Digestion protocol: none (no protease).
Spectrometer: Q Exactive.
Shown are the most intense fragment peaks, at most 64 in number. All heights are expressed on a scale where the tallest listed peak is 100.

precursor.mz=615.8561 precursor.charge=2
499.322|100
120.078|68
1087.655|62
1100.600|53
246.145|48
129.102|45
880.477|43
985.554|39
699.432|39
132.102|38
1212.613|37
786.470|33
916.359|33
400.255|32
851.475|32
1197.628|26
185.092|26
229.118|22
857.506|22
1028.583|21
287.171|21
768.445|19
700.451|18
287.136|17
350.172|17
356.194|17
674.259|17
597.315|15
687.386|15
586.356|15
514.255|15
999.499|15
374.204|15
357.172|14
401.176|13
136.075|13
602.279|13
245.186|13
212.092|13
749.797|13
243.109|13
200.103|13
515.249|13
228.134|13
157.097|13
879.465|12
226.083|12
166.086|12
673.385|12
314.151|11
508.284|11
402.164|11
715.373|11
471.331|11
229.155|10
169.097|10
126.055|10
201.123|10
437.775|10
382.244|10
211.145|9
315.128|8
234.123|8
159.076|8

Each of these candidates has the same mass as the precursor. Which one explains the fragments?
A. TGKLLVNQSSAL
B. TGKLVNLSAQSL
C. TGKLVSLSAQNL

Best fit: C
The number of matched b and y ions is 5 for A, 5 for B and 11 for C.

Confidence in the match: 0.99
Identified fragments:
ion	m/z
y1 +L	132.102
y2 +N	246.145
y3 +Q	374.204
b2 +TG	159.076
b3 +K	287.171
b4 +L	400.255
b5 +V	499.322
b6 +S	586.356
b7 +L	699.432
b8 +S	786.470
b9 +A	857.506
y2-H2O	228.134
y2-NH3	229.118
y3-H2O	356.194
y3-NH3	357.172
y5-H2O	514.255
y5-NH3	515.249
b4-H2O	382.244
a5	471.331
SAQ internal	287.136
SAQN internal	401.176